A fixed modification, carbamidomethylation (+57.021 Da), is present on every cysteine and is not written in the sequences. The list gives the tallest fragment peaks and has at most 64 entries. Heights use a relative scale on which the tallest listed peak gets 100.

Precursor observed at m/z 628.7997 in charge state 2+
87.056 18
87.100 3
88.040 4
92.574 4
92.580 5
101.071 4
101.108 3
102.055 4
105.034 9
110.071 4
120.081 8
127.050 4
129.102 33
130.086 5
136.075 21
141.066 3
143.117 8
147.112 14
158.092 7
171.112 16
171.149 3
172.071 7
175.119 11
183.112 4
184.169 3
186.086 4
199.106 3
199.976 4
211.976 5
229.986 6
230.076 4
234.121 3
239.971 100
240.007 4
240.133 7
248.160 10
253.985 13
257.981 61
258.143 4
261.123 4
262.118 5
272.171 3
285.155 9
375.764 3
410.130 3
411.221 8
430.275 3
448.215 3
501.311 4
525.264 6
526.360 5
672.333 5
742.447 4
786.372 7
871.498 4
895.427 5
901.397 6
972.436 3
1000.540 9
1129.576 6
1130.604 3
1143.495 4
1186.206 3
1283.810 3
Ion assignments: 129.10: y1-H2O+; 136.08: imm(Y); 87.06: imm(N); 171.11: b2+; 147.11: y1+; 248.16: y2+; 285.16: b3+; 143.12: a2+; 120.08: imm(F); 411.22: y3+; 786.37: y6+; 525.26: y4+; 901.40: y7+; 130.09: y1-NH3+; 672.33: y5+; 1143.50: y10+; 88.04: imm(D); 972.44: y8+; 101.11: imm(K)
Peptide candidates:
1. LGNADNFNYTK (confidence 0.99)
Theoretical neutral mass: 1255.5833 Da
Share of listed intensity explained: 34%
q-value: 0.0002
Protein's organism: Homo sapiens
Neutral mass: 1255.585 Da
Order taken from the database: none
Likely interfering peptide: KEEELQAALAR [z=2] - 175.12: y1+; 258.14: b2+; 430.28: y4+; 501.31: y5+; 871.50: y8+; 1000.54: y9+; 1129.58: y10+

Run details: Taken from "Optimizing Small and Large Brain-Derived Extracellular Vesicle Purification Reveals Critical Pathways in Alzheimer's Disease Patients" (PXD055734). Origin (species): Homo sapiens. Sample conditions: material: brain-derived extracellular vesicles (prefrontal cortex, post-mortem); clinical group: non-demented control; extract: enriched-small extracellular vesicles; brain dissociation enzyme: collagenase. Protease used: trypsin. Fragment spectra were generated by HCD and measured on Q Exactive.